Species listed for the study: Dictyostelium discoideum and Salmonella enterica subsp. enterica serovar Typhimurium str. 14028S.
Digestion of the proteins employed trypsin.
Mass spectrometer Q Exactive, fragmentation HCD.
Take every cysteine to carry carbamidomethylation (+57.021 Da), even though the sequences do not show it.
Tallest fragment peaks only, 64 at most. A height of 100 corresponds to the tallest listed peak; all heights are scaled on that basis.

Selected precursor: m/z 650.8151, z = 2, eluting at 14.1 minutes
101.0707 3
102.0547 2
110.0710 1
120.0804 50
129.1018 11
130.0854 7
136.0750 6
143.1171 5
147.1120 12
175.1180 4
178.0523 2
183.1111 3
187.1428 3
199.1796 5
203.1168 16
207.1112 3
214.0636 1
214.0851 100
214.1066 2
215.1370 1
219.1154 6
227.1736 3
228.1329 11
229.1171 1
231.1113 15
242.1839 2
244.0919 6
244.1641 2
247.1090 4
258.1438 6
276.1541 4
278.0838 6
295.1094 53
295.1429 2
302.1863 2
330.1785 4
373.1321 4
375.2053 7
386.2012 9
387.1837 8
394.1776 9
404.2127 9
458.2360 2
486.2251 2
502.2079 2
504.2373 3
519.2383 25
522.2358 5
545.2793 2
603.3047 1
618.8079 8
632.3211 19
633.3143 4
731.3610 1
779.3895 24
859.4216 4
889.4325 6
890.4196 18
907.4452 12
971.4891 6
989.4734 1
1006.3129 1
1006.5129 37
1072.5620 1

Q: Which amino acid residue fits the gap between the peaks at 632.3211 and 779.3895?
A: With a residue mass of 147.0684, phenylalanine (F) matches the gap of 147.0684.

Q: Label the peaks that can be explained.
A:
147.1120: y1 +K
276.1541: y2 +E
404.2127: y3 +Q
519.2383: y4 +D
632.3211: y5 +I
779.3895: y6 +F
907.4452: y7 +Q
1006.5129: y8 +V
295.1094: b2 +FM(+15.99)
394.1776: b3 +V
522.2358: b4 +Q
129.1018: y1-H2O
130.0854: y1-NH3
258.1438: y2-H2O
386.2012: y3-H2O
387.1837: y3-NH3
502.2079: y4-NH3
889.4325: y7-H2O
890.4196: y7-NH3
231.1113: b2-CH4SO
330.1785: b3-CH4SO
458.2360: b4-CH4SO
219.1154: M(+15.99)V-CO internal
228.1329: VQ internal
229.1171: ID internal
244.0919: DQ internal
247.1090: M(+15.99)V internal
373.1321: DQE internal
101.0707: imm. Q
102.0547: imm. E
120.0804: imm. F

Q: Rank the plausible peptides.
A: FM(+15.99)VQFIDQEK
Confidence: near certain
Other candidates: nothing close

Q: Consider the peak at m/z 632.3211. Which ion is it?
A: m/z 632.3211 corresponds to y5, i.e. the last 5 residues (IDQEK), charge 1+.